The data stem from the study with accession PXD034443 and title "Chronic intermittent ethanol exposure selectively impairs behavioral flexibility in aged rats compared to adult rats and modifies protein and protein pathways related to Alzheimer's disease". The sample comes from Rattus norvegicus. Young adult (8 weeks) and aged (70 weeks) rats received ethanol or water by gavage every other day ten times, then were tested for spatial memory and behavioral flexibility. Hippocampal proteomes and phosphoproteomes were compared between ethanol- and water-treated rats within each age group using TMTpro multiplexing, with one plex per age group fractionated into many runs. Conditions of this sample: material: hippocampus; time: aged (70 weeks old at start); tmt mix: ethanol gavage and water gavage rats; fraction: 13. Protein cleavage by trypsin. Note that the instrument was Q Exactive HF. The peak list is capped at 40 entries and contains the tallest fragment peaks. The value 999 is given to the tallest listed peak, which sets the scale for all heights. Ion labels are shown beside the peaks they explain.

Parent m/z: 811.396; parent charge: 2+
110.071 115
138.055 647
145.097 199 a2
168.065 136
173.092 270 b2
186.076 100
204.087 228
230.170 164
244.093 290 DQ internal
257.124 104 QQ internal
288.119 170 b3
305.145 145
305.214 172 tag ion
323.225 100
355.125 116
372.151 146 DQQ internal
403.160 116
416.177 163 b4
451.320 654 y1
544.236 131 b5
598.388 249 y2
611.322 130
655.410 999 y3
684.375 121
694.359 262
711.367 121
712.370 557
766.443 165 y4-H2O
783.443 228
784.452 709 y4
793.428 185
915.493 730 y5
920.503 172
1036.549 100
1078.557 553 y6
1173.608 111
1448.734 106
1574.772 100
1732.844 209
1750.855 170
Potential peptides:
* TADQQYMEGFK[+304.2071] (prob. 99%)
Mods: a TMTpro tag on K11
Monoisotopic mass: 1620.7778 Da
Matched intensity: 56%
Backbone bonds with an ion: 9 of 10
From protein: Hsp90 co-chaperone Cdc37 (Cdc37, Q63692)
Protein positions: 244-254
Precursor neutral mass: 1620.777 Da